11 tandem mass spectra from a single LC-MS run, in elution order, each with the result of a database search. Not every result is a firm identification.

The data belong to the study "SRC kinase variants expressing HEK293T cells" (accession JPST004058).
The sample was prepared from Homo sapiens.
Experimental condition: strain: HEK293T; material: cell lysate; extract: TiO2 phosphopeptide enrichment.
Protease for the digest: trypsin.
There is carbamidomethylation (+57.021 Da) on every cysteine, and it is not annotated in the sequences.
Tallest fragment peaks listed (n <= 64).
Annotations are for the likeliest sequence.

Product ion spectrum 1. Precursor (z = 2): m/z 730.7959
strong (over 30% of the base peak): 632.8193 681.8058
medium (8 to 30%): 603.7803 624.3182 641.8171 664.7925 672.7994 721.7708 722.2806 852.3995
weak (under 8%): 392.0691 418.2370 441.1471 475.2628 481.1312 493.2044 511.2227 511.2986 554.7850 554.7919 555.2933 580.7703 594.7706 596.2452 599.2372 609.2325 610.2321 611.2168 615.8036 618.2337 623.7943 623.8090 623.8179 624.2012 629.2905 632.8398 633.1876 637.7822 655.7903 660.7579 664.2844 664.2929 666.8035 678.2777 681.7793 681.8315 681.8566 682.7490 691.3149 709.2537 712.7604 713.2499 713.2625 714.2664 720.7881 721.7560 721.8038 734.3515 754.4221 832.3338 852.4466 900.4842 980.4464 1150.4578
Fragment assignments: 599.2372 -> y5 | 852.3995 -> y7 +PR | 980.4464 -> y8 +Q | 603.7803 -> y10^2+ +PE | 481.1312 -> b4 | 754.4221 -> y7-H3PO4 | 554.7919 -> y10-H3PO4^2+ | 594.7706 -> y10-H2O^2+ | 678.2777 -> y11-H2O^2+ | 511.2227 -> b5-H3PO4 | 681.8058 -> precursor-H3PO4^2+ | 722.2806 -> precursor-NH3^2+
Best match: SS[+79.9663]PEQPRPSTS[+79.9663]K
Certainty: 40%
Alternative assignments: SS[+79.9663]PEQPRPS[+79.9663]TSK (confidence 20%); SS[+79.9663]PEQPRPST[+79.9663]SK (confidence 10%); S[+79.9663]SPEQPRPSTS[+79.9663]K (confidence 10%)
Too few site-determining ions to place the modification firmly.

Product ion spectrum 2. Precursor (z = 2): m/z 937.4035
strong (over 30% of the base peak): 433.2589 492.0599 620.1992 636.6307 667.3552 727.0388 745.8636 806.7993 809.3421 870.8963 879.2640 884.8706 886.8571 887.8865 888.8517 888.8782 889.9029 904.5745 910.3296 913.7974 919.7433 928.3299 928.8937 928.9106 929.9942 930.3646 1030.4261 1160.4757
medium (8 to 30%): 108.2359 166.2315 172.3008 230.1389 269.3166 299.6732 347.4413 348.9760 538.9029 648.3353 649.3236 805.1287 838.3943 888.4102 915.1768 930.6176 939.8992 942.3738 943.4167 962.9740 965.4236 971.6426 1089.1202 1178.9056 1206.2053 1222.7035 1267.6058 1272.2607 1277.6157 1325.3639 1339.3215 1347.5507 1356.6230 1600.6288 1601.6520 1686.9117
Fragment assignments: 648.3353 -> y6 | 1030.4261 -> y9 +SS[+79.9663]Q | 1347.5507 -> y12 +TSE | 809.3421 -> y15^2+ +QAA | 1600.6288 -> b15 | 888.4102 -> precursor-H3PO4^2+ | 928.8937 -> precursor-NH3^2+
Best match: QQQAATSESS[+79.9663]QSEASVR
Certainty: 45%
Alternative assignments: QQQAATSES[+79.9663]SQSEASVR (confidence 35%)
Too few site-determining ions to place the modification firmly.

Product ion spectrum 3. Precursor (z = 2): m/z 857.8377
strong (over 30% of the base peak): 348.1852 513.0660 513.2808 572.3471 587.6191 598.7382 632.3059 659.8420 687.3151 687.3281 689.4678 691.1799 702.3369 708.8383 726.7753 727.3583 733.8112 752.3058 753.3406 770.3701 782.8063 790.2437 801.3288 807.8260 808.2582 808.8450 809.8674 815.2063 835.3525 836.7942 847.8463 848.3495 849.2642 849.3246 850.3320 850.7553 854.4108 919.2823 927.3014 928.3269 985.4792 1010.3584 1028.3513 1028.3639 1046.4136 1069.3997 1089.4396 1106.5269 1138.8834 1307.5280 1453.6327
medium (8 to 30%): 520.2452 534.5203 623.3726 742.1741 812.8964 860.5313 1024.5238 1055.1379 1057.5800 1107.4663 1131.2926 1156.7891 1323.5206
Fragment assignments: 687.3281 -> y6 | 691.1799 -> b5 | 790.2437 -> b6 +V | 927.3014 -> b7 +H | 1028.3513 -> b8 +T | 770.3701 -> y7-H2O | 1010.3584 -> b8-H2O | 808.8450 -> precursor-H3PO4^2+ | 849.3246 -> precursor-NH3^2+
Best match: TAY[+79.9663]CDVHTPPGCTR
Certainty: 90%
Alternative assignments: none in contention

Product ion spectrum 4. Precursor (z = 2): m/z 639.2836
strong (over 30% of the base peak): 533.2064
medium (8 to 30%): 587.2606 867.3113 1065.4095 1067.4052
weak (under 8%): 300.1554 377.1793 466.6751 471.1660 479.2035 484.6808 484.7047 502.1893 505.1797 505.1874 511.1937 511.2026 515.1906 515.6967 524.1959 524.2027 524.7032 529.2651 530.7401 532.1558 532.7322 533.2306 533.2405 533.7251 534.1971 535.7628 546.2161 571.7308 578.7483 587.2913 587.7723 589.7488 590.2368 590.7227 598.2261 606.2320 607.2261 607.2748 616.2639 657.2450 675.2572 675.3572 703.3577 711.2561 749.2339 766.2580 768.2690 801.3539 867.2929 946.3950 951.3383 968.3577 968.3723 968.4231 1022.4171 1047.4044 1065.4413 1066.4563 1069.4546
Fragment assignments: 505.1797 -> y3 +Y[+79.9663]SR | 606.2320 -> y4 +T | 766.2580 -> y5 +C | 867.3113 -> y6 +T | 968.3577 -> y7 +T | 484.6808 -> y7^2+ | 1065.4095 -> y8 +P | 533.2064 -> y8^2+ | 589.7488 -> y9^2+ +I | 749.2339 -> y5-NH3 | 951.3383 -> y7-NH3 | 1047.4044 -> y8-H2O | 524.2027 -> y8-H2O^2+ | 300.1554 -> internal-PTT
Best match: VIPTTCTY[+79.9663]SR
Certainty: 99%
Alternative assignments: none in contention

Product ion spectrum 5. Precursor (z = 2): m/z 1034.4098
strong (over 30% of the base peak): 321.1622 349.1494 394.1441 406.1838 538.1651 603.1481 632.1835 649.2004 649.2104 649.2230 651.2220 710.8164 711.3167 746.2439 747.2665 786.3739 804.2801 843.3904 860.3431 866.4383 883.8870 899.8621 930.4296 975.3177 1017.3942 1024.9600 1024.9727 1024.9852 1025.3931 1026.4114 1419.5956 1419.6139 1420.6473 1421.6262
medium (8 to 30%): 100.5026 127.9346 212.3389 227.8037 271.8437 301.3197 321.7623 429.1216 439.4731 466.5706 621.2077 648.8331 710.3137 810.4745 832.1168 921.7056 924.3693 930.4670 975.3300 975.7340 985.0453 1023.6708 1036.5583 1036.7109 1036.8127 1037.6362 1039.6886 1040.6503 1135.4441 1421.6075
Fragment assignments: 786.3739 -> y9 | 843.3904 -> y10 +G | 930.4296 -> y11 +S | 1419.6139 -> y16 | 710.3137 -> y16^2+ | 860.3431 -> y18^2+ +GY[+79.9663] | 924.3693 -> y19^2+ +Q | 349.1494 -> b3 +GYQ | 649.2004 -> b5 +GY[+79.9663] | 746.2439 -> b6 +P | 975.3300 -> b9 +GGD | 632.1835 -> b5-NH3 | 621.2077 -> a5 | 1025.3931 -> precursor-H2O^2+ | 710.8164 -> y16^2+ isotope | 711.3167 -> y16^2+ 2nd isotope
Best match: GYQGY[+79.9663]PGGDYSGGPQDGGAGK
Certainty: 85%
Alternative assignments: none in contention

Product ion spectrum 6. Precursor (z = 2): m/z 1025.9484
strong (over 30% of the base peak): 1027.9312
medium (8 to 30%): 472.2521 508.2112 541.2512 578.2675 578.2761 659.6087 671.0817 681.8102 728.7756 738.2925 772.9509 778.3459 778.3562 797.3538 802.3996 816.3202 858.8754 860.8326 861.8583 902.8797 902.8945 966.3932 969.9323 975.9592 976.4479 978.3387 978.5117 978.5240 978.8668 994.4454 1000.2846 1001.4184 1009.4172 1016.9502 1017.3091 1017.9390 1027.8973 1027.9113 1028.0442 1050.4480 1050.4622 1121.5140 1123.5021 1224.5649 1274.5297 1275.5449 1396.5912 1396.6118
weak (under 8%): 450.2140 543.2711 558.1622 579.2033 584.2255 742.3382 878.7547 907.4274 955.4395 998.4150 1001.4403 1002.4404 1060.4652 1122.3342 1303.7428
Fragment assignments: 450.2140 -> y4 | 578.2675 -> y5 +Q | 778.3562 -> y7 +AE | 1050.4622 -> y10 +GSQ | 1121.5140 -> y11 +A | 1396.6118 -> y14 +SST | 541.2512 -> b4 | 1001.4403 -> b9 | 1016.9502 -> precursor-H2O^2+ | 1002.4404 -> b9 isotope
Best match: ALIY[+79.9663]NSSTAGSQAEQSGMR
Certainty: 85%
Alternative assignments: none in contention

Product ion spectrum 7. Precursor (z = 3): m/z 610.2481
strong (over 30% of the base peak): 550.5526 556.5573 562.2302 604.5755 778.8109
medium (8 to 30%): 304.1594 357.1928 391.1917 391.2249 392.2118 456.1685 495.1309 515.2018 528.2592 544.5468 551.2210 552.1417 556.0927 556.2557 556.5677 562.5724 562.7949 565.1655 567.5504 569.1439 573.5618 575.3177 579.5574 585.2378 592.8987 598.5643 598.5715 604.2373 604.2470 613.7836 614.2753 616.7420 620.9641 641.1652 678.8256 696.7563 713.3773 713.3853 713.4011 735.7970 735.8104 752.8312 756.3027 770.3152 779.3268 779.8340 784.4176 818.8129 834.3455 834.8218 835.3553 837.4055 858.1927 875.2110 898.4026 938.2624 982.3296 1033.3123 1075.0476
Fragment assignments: 304.1594 -> y2 +ER | 391.1917 -> y3 +S | 575.3177 -> y5 +AI | 392.2118 -> y7^2+ +AH | 613.7836 -> y10^2+ +Y[+79.9663]TV | 778.8109 -> y12^2+ +SY[+79.9663] | 562.2302 -> y13^3+ +Q | 818.8129 -> b14-H2O^2+ | 604.2470 -> precursor-H2O^3+ | 604.5755 -> precursor-NH3^3+
Best match: GSQSY[+79.9663]Y[+79.9663]TVAHAISER
Certainty: 75%
Alternative assignments: GSQS[+79.9663]YY[+79.9663]TVAHAISER (confidence 5%)
Too few site-determining ions to place the modification firmly.

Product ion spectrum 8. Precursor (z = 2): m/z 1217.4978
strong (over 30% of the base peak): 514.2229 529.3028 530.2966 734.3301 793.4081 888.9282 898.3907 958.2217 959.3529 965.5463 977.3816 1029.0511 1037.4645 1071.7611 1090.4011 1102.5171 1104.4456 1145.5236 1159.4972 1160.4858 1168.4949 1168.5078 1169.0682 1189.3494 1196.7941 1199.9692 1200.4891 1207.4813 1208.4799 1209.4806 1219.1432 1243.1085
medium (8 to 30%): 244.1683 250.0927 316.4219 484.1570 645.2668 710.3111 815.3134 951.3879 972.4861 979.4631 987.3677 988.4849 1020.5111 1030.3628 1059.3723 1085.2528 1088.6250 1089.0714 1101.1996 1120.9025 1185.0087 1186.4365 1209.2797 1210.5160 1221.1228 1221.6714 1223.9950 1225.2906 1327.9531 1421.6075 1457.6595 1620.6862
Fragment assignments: 244.1683 -> y2 +PK | 529.3028 -> y5 +PTS | 710.3111 -> y6 +T[+79.9663] | 1457.6595 -> y13 | 734.3301 -> b7 | 977.3816 -> b8 +Y[+79.9663] | 1168.4949 -> y10-H2O | 959.3529 -> b8-H2O | 1168.5078 -> precursor-H3PO4^2+ | 1208.4799 -> precursor-H2O^2+
Best match: YTPTSPSY[+79.9663]SPSSPEYT[+79.9663]PTSPK
Certainty: 10%
Alternative assignments: YTPTSPSY[+79.9663]S[+79.9663]PSSPEYTPTSPK (confidence 10%); YTPTSPSY[+79.9663]SPSS[+79.9663]PEYTPTSPK (confidence 10%); YTPTS[+79.9663]PSYSPSSPEYT[+79.9663]PTSPK (confidence 10%)
Too few site-determining ions to place the modification firmly.

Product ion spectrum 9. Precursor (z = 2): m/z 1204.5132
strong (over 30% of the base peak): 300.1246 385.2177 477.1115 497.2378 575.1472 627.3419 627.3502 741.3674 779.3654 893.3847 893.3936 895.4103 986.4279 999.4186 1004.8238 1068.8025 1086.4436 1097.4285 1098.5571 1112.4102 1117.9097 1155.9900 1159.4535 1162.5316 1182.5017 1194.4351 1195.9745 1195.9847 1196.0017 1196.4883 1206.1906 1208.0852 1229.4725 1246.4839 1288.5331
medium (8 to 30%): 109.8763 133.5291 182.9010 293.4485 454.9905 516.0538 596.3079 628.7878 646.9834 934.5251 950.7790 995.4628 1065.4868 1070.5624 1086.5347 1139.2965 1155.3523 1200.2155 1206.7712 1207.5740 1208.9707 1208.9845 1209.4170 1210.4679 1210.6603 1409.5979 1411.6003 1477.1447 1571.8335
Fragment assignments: 779.3654 -> y6 | 893.3936 -> y7 +N | 1065.4868 -> y9 +AT | 1162.5316 -> y10 +P | 1409.5979 -> y12 +SC | 1097.4285 -> y18^2+ | 627.3502 -> b6 | 999.4186 -> b8 +EY[+79.9663] | 1086.4436 -> b9 +S | 1246.4839 -> b10 +C | 497.2378 -> b5-NH3 | 1229.4725 -> b10-NH3 | 1196.0017 -> precursor-NH3^2+
Best match: TIQGNIEY[+79.9663]SCPATNECEITK
Certainty: 90%
Alternative assignments: none in contention

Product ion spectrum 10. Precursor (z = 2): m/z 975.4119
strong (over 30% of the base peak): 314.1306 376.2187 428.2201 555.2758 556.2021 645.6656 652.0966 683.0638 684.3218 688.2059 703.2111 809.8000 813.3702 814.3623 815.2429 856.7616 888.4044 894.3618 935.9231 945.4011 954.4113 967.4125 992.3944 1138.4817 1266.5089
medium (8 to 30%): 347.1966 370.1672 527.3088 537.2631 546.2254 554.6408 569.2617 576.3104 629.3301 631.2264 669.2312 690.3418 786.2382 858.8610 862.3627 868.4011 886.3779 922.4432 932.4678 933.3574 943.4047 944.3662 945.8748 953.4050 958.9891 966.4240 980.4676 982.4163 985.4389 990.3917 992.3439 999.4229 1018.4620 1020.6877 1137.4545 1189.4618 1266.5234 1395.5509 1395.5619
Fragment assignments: 376.2187 -> y3 +TQK | 690.3418 -> y6 +NAE | 933.3574 -> y7 +Y[+79.9663] | 990.3917 -> y8 +G | 1137.4545 -> y9 +F | 1266.5089 -> y10 +E | 1395.5509 -> y11 +E | 314.1306 -> b3 +SPE | 555.2758 -> b5 +LQ | 684.3218 -> b6 +E | 813.3702 -> b7 +E | 537.2631 -> b5-H2O | 943.4047 -> b8-NH3 | 999.4229 -> b9-H2O | 966.4240 -> precursor-H2O^2+
Best match: SPELQEEFGY[+79.9663]NAETQK
Certainty: 99%
Alternative assignments: none in contention

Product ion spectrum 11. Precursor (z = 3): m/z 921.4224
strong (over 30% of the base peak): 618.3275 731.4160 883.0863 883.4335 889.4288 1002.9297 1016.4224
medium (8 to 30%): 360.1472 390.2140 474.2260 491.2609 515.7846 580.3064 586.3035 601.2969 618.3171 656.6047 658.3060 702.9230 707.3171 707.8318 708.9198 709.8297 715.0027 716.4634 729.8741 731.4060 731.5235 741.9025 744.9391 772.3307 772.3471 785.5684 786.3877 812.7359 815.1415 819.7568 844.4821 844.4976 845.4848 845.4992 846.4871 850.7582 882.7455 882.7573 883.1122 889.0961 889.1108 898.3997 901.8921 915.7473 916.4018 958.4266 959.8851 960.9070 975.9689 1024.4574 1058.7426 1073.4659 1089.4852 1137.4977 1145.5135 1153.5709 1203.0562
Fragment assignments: 618.3171 -> y5 | 731.4060 -> y6 +I | 844.4821 -> y7 +I | 515.7846 -> y9^2+ +GE | 580.3064 -> y10^2+ +E | 707.3171 -> y12^2+ +S[+79.9663]S | 1024.4574 -> y17^2+ | 1145.5135 -> y19^2+ +IE | 360.1472 -> b3 +TEE | 586.3035 -> b5 +LI | 959.8851 -> b16^2+ | 1016.4224 -> b17^2+ +I | 601.2969 -> y5-NH3 | 883.4335 -> y15-H2O^2+ | 1089.4852 -> b9-H2O | 709.8297 -> b12-H3PO4^2+ | 915.7473 -> precursor-NH3^3+ | 845.4848 -> y7 isotope | 846.4871 -> y7 2nd isotope
Best match: TEELIES[+79.9663]PKLES[+79.9663]SEGEIIQTVDR
Certainty: 50%
Alternative assignments: TEELIES[+79.9663]PKLESS[+79.9663]EGEIIQTVDR (confidence 40%); TEELIESPKLES[+79.9663]S[+79.9663]EGEIIQTVDR (confidence 10%)
Too few site-determining ions to place the modification firmly.